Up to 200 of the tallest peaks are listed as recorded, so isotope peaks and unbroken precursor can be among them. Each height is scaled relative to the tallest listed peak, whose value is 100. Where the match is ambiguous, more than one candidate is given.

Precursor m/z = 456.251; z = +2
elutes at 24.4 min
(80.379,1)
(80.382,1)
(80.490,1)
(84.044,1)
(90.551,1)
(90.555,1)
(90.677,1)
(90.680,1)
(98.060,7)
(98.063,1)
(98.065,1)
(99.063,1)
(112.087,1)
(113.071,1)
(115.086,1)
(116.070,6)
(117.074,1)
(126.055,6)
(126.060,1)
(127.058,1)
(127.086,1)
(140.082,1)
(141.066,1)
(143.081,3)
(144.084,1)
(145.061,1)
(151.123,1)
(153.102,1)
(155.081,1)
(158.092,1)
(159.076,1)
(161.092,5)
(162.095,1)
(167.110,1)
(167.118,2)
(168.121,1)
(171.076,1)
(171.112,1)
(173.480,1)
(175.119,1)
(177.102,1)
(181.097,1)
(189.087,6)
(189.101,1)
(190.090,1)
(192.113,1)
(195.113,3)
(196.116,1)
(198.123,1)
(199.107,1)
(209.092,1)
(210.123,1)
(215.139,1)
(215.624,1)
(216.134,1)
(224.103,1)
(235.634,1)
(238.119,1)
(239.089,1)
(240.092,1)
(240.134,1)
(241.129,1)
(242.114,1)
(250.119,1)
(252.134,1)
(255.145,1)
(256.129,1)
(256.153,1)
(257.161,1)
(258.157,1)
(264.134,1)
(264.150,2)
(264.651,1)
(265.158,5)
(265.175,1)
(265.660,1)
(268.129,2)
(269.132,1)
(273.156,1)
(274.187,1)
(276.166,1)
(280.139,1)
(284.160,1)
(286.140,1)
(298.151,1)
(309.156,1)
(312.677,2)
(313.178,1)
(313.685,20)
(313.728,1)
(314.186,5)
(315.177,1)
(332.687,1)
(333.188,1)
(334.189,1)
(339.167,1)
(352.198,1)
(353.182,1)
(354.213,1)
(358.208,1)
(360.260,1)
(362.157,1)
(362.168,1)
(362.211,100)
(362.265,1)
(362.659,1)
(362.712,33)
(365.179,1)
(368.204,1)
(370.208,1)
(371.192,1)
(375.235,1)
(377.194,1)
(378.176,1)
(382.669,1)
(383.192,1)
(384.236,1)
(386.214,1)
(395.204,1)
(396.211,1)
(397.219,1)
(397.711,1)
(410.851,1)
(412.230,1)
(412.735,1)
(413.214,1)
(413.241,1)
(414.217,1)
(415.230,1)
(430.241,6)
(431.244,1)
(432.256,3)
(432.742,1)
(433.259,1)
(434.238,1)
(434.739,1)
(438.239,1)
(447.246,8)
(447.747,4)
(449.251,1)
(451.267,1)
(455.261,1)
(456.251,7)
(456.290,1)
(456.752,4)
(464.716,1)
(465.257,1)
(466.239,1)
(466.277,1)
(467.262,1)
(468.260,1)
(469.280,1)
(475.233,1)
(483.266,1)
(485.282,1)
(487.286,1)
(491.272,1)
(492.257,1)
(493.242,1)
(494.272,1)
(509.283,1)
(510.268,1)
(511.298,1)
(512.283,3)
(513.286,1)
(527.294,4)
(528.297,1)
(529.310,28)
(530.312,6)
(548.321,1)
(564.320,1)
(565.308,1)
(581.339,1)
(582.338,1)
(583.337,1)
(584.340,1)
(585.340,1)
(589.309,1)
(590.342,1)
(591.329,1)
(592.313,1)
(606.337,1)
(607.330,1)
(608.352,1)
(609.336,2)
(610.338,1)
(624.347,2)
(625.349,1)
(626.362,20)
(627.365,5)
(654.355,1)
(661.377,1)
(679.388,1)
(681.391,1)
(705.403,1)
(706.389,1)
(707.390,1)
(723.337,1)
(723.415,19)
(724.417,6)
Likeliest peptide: STPPPGTRV, secure
Mods: none
Molecular formula: C39H66N12O13
Monoisotopic mass: 910.4872 Da
Intensity explained: 82%
Bonds covered: 7 of 8
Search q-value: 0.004
Protein match: Cellular tumor antigen p53 (TP53, P04637)
Organism: Homo sapiens
Measured neutral mass: 910.487 Da
Annotation: immonium R-NH3 (112.087), PG-CO internal (127.086), GT-H2O internal (141.066), PG internal (155.081), GT internal (159.076), a2 (161.092), a2 M+1 (162.095), PP-CO internal (167.118), PP-CO internal M+1 (168.121), b2-H2O (171.076), TP-CO internal (171.112), TP-H2O internal (181.097), b2 (189.087), b2 M+1 (190.090), PP internal (195.113), PP internal M+1 (196.116), TP internal (199.107), PGT-H2O internal (238.119), PPG internal (252.134), PGT internal (256.129), y5-H2O^2 (256.153), y2-NH3 (257.161), TR internal (258.157), y5^2 (265.158), y5^2 M+1 (265.660), b3-H2O (268.129), b3-H2O M+1 (269.132), y2 (274.187), b3 (286.140), y6^2 (313.685), y6^2 M+1 (314.186), GTR internal (315.177), PPGT internal (353.182), y3-NH3 (358.208), y7^2 (362.211), y7^2 M+1 (362.712), b4-H2O (365.179), y3 (375.235), b4 (383.192), b8^2 (397.711), PGTR internal (412.230), y4-NH3 (415.230), y4 (432.256), y4 M+1 (433.259), parent-H2O^2 (447.246), parent-H2O^2 M+1 (447.747), parent^2 (456.251), parent^2 M+1 (456.752), PPGTR internal (509.283), y5-H2O (511.298), y5-NH3 (512.283), y5-NH3 M+1 (513.286), y5 (529.310), y5 M+1 (530.312), PPPGTR internal (606.337), y6-H2O (608.352), y6-NH3 (609.336), y6-NH3 M+1 (610.338), y6 (626.362), y6 M+1 (627.365), y7-H2O (705.403), y7-NH3 (706.389), y7-NH3 M+1 (707.390), y7 (723.415), y7 M+1 (724.417)

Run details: organism=Homo sapiens. Sample conditions: run type: fraction series; strain: SK-N-MC expressing HLA-A*02:01; material: cells; health: Ewing sarcoma; treatment: interferon gamma; dose: 100 IU/mL; time: 24 h; extract: HLA class I peptides (bb7.2 immunoprecipitation); fraction: 8. Digestion enzyme: none used. Fragmentation: HCD; instrument: Orbitrap Fusion.